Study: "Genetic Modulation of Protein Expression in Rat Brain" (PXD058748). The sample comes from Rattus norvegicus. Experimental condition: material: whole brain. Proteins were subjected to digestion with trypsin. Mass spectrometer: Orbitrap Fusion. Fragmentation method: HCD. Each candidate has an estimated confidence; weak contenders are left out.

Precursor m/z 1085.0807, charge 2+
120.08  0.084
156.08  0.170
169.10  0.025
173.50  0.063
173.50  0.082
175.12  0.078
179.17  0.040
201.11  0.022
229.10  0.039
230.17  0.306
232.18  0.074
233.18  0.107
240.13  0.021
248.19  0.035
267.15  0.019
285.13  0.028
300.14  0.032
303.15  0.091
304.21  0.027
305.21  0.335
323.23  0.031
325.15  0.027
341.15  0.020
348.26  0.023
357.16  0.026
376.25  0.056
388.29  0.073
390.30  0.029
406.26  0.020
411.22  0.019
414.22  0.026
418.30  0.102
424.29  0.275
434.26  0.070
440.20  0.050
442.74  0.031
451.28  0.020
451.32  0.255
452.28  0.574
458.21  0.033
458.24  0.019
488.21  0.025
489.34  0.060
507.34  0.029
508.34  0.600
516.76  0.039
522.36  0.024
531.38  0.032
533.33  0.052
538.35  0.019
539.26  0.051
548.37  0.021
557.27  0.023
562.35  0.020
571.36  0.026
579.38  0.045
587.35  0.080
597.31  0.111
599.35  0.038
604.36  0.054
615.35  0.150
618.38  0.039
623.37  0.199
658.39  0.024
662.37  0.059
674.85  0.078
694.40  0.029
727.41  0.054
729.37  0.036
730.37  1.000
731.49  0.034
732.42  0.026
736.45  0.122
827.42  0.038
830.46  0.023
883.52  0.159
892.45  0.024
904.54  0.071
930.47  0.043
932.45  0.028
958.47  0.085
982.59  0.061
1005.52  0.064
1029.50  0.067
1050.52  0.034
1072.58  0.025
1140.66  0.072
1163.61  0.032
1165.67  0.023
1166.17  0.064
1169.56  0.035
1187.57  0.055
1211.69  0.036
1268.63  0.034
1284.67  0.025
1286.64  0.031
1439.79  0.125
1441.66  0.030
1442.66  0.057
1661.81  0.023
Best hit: [TMTpro]-FYDPMAGTVFLDGK[TMTpro] (0.99)
Modified residues: a TMTpro tag on the N-terminus and a TMTpro tag on K14; Molecular formula: C89[13C]14H155N17[15N]4O27S; Calculated mass: 2168.1473 Da; Intensity explained: 59%; Backbone bonds with an ion: 12 of 13; Neutral mass: 2168.147 Da; Residues the ladder does not order: G7-T8
Peak assignments:
120.08  imm F
201.11  internal PM-CO
229.10  internal PM
300.14  internal PMA
305.21  intact tag
357.16  internal PMAG
424.29  a1
451.32  y1
452.28  b1
458.21  internal PMAGT
508.34  y2
557.27  internal PMAGTV
587.35  a2
615.35  b2
623.37  y3
730.37  b3
736.45  y4
827.42  b4
883.52  y5
930.47  a5
958.47  b5
982.59  y6
1029.50  b6
1140.66  y8
1169.56  b8-H2O
1187.57  b8
1211.69  y9
1268.63  b9-H2O
1286.64  b9
1439.79  y11
1661.81  b12